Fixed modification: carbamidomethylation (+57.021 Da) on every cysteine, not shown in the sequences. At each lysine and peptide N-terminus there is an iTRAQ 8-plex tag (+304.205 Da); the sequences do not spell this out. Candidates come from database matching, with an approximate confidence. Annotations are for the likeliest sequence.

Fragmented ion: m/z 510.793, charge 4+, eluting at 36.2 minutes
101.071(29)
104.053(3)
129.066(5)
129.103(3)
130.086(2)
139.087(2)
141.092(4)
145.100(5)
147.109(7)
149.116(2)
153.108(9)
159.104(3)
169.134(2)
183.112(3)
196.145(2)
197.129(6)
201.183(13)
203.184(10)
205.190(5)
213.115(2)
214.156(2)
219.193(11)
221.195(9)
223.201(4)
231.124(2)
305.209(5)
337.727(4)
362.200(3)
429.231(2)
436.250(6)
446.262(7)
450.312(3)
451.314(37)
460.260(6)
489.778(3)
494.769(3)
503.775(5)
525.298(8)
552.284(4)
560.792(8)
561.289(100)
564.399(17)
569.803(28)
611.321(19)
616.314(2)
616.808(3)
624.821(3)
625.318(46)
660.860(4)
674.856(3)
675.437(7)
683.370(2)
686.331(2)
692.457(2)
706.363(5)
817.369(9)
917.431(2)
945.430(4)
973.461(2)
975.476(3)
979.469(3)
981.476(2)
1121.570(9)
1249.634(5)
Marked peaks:
y1 +K	451.314
y2 +I	564.399
y3 +Q	692.457
b1 +M	436.250
b3++ +MR	362.200
b5++ +PV	460.260
b6++ +S	503.775
b7 +D	1121.570
b7++	561.289
b8 +Q	1249.634
b8++	625.318
b9++ +V	674.856
y3-NH3	675.437
b3-NH3	706.363
b6-H2O++	494.769
b7-H2O++	552.284
b8-H2O++	616.314
b8-NH3++	616.808
internal PV-CO	169.134
internal PV	197.129
imm Q	101.071
imm M	104.053
cleaved tag	305.209
Ranked matches:
* MMRPVSDQVQIK	99%
Mods: only the fixed ones | Calculated mass: 2039.1481 Da | Share of listed intensity explained: 58% | Backbone bonds with an ion: 9 of 11 | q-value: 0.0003 | Neutral mass: 2039.143 Da | Residues whose order the peaks leave open: M2-R3, P4-V5

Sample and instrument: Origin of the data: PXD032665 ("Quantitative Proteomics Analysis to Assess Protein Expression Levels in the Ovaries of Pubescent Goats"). Organism of origin: Capra hircus. Recorded for this sample: strain: Anhui white goat; material: ovary; itraq mix: prepubertal and pubertal ovaries. The protease here was trypsin. Data were collected on Q Exactive HF.